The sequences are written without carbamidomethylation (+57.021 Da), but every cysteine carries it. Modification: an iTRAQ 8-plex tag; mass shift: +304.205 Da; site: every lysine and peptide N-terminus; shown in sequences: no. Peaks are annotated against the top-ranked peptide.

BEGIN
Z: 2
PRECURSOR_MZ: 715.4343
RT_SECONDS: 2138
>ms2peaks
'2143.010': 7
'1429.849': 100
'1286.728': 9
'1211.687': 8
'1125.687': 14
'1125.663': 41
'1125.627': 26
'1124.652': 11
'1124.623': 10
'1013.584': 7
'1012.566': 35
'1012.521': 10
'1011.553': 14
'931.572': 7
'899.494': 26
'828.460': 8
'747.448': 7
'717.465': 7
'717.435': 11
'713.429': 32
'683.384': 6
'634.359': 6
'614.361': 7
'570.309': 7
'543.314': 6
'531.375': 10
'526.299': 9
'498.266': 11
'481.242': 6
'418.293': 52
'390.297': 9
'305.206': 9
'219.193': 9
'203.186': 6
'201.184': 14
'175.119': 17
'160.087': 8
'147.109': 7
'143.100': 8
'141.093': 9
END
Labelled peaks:
418.29 → b1
1012.57 → y10
713.43 → y7
899.49 → y9
175.12 → y1
717.44 → b4
1124.65 → b9-H2O
531.38 → b2
390.30 → a1
526.30 → y5-NH3
828.46 → y8
614.36 → y6
Top candidate: LIADVAPSAIR [firm, 99%]
Formula: C57[13C]7H112N17[15N]O18 | Theoretical neutral mass: 1428.8607 Da | Precursor mass error: -4.7 ppm | Intensity explained: 38% | Cleavages seen: 6 of 10 | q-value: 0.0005 | From protein: Flap endonuclease 1 (Fen1, P39749) | Residues: 9-19 | Organism: Mus musculus

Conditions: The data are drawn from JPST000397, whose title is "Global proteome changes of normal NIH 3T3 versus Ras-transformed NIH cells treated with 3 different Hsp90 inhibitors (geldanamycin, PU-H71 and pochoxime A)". The sample originates from Mus musculus. An isogenic pair of normal and Ras-transformed NIH-3T3 mouse fibroblasts was used to test how three chemically different Hsp90 inhibitors (geldanamycin, PU-H71, pochoxime A) change the proteome, and whether transformed cells are more sensitive. Cells were treated at IC25 doses or with DMSO for 24 h, and the eight conditions were multiplexed with iTRAQ 8-plex in three biological experiments, each fractionated before LC-MS/MS. Experimental condition: material: cultured fibroblast cells; time: 24 h treatment; medium: DMEM with 10% fetal bovine serum; mixed in run: normal NIH-3T3 and Ras-transformed NIH-3T3 cells treated with vehicle (DMSO), geldanamycin, PU-H71 or pochoxime A. The enzyme used for digestion was trypsin. These spectra were measured on TripleTOF 5600.